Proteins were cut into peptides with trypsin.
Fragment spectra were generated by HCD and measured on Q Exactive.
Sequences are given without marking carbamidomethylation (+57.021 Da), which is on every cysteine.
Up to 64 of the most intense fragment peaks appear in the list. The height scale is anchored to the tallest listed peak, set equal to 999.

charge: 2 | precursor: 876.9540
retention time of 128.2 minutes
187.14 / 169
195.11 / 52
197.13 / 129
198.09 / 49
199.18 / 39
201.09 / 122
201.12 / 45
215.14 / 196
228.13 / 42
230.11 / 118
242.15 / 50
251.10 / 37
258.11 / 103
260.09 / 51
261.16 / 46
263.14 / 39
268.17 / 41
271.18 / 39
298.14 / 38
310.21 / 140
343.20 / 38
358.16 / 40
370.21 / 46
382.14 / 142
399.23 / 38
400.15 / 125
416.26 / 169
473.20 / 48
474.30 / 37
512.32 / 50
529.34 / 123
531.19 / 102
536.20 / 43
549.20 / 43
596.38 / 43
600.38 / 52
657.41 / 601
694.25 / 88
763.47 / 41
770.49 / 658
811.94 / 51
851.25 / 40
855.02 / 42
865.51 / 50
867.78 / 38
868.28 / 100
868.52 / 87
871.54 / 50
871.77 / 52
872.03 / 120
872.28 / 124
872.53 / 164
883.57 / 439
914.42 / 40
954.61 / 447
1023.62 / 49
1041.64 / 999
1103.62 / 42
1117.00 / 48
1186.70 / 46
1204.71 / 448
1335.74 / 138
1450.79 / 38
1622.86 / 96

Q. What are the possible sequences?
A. GTGSDMYSAIIGAIGALR
Assignment confidence: almost certain

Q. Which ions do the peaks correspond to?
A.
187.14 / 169 unassigned
195.11 / 52 unassigned
197.13 / 129 unassigned
198.09 / 49 b3-H2O
199.18 / 39 unassigned
201.09 / 122 unassigned
201.12 / 45 unassigned
215.14 / 196 unassigned
228.13 / 42 unassigned
230.11 / 118 unassigned
242.15 / 50 internal IGA
251.10 / 37 internal YS
258.11 / 103 unassigned
260.09 / 51 internal GSD
261.16 / 46 unassigned
263.14 / 39 unassigned
268.17 / 41 unassigned
271.18 / 39 y2-NH3
298.14 / 38 unassigned
310.21 / 140 unassigned
343.20 / 38 unassigned
358.16 / 40 unassigned
370.21 / 46 unassigned
382.14 / 142 unassigned
399.23 / 38 y4-NH3
400.15 / 125 b5-H2O
416.26 / 169 y4
473.20 / 48 unassigned
474.30 / 37 unassigned
512.32 / 50 y5-NH3
529.34 / 123 y5
531.19 / 102 b6-H2O
536.20 / 43 unassigned
549.20 / 43 b6
596.38 / 43 unassigned
600.38 / 52 y6
657.41 / 601 y7
694.25 / 88 b7-H2O
763.47 / 41 unassigned
770.49 / 658 y8
811.94 / 51 unassigned
851.25 / 40 unassigned
855.02 / 42 unassigned
865.51 / 50 unassigned
867.78 / 38 unassigned
868.28 / 100 unassigned
868.52 / 87 unassigned
871.54 / 50 unassigned
871.77 / 52 unassigned
872.03 / 120 unassigned
872.28 / 124 unassigned
872.53 / 164 unassigned
883.57 / 439 y9
914.42 / 40 unassigned
954.61 / 447 y10
1023.62 / 49 y11-H2O
1041.64 / 999 y11
1103.62 / 42 unassigned
1117.00 / 48 unassigned
1186.70 / 46 y12-H2O
1204.71 / 448 y12
1335.74 / 138 y13
1450.79 / 38 y14
1622.86 / 96 unassigned